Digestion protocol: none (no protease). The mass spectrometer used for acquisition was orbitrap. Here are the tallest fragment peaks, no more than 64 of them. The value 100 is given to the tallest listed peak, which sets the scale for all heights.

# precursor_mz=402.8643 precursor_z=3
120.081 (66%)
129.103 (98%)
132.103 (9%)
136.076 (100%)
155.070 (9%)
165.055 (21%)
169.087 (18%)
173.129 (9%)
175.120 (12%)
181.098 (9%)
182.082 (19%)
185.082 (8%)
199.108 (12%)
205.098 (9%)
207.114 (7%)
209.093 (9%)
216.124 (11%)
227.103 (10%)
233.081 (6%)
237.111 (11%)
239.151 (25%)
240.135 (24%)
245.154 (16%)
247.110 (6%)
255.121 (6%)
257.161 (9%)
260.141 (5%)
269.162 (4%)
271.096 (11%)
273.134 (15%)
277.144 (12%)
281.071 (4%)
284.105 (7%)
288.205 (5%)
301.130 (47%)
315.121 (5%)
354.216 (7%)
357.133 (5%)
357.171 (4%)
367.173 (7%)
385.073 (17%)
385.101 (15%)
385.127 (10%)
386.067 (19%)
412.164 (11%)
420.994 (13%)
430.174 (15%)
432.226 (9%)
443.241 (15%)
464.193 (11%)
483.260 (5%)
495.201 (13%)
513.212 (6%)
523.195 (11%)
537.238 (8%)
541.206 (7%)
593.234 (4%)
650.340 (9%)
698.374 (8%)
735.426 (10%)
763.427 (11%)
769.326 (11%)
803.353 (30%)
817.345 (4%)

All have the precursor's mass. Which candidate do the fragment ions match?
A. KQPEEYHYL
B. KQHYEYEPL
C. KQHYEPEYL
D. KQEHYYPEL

Option A.

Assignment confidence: 98%
Peaks accounted for: immonium Y at 136.076, b2-H2O at 239.151, b2-NH3 at 240.135, b2 at 257.161, y3 at 432.226, y1 at 132.103, b3 at 354.216, b4 at 483.260